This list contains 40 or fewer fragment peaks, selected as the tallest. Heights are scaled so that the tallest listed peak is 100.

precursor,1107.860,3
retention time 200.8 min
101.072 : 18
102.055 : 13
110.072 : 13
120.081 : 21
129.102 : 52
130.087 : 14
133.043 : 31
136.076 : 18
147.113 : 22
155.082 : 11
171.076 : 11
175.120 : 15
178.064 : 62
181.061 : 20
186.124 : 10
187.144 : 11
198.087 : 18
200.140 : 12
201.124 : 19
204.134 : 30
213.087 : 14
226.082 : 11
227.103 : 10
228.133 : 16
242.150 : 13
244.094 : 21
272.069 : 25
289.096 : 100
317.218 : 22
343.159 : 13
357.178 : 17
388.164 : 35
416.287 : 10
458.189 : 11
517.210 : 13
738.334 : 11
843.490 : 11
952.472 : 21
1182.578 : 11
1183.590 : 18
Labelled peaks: {"147.11": "y1 +K", "204.13": "y2 +G", "317.22": "y3 +I", "416.29": "y4 +V", "289.10": "b2 +C(+57.02)Q", "388.16": "b3 +V", "517.21": "b4 +E", "129.10": "y1-H2O", "130.09": "y1-NH3", "186.12": "y2-H2O", "272.07": "b2-NH3", "133.04": "a1", "343.16": "internal VEN", "357.18": "internal QVE", "101.07": "imm Q", "102.06": "imm E"}
Possible identities:
* C(+57.02)QVENLQSLQDEAESSEGSWEKLQEVIGK via the M+1 peak - 90%
Modifications: carbamidomethylation on C1
Chemical formula: C139H222N38O54S
Calculated mass: 3319.5514 Da
Backbone bonds with an ion: 7 of 28
Protein match: Nesprin-2 (SYNE2, Q8WXH0)
Residues: 5315-5343
Observed mass: 3320.558 Da (M+1 peak)

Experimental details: Sampled organism(s): Homo sapiens. Conditions of this sample: material: peripheral blood mononuclear cells; treatment: inflammatory stimulation; extract: nuclear proteins; method: Q Exactive LC-MS/MS. Enzyme: trypsin. Spectra were acquired by HCD fragmentation.